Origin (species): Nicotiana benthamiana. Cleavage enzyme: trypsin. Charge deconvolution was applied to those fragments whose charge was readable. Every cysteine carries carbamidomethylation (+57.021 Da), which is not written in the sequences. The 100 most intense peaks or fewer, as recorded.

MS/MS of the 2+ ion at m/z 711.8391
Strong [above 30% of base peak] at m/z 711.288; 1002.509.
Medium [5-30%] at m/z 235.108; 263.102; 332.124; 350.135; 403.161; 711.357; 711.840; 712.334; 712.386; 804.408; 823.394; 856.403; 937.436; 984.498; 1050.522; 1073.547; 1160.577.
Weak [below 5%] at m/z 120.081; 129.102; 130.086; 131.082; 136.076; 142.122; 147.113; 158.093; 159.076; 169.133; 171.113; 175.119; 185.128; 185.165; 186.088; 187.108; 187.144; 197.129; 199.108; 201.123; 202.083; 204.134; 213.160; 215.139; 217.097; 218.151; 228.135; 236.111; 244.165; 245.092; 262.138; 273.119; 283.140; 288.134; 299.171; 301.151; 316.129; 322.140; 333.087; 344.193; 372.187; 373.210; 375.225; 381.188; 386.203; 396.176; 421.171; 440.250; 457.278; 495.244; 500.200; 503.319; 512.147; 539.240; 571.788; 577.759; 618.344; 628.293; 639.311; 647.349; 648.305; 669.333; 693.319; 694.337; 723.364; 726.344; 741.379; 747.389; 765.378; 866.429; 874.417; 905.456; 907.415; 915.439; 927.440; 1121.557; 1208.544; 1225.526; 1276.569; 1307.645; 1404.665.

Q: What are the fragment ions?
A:
- 1002.509: y9
- 332.124: b3-18
- 235.108: a2
- 1160.577: y11
- 263.102: b2
- 1073.547: y10
- 350.135: b3
- 711.840: parent(2+)
- 403.161: b4-18
- 984.498: y9-18
- 804.408: y7
- 905.456: y8
- 147.113: y1
- 129.102: y1-18
- 628.293: PTGEDK internal
- 503.319: y4
- 120.081: imm F
- 262.138: y2
- 1307.645: y12
- 199.108: PT internal
- 236.111: a2 iso1
- 618.344: y5
- 500.200: PTGED internal
- 159.076: SA internal
- 130.086: y1-17
- 375.225: y3
- 571.788: y11-18(2+)
- 421.171: b4
- 322.140: a3
- 131.082: SA-28 internal
- 171.113: PT-28 internal
- 1276.569: b12
- 747.389: y6
- 245.092: b2-18

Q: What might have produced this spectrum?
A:
1. DFSAPTGEDKLDK - confident, 99%

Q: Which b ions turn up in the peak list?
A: b2, b3, b4 and b12.

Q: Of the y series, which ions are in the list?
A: y1, y2, y3, y4, y5, y6, y7, y8, y9, y10, y11 and y12.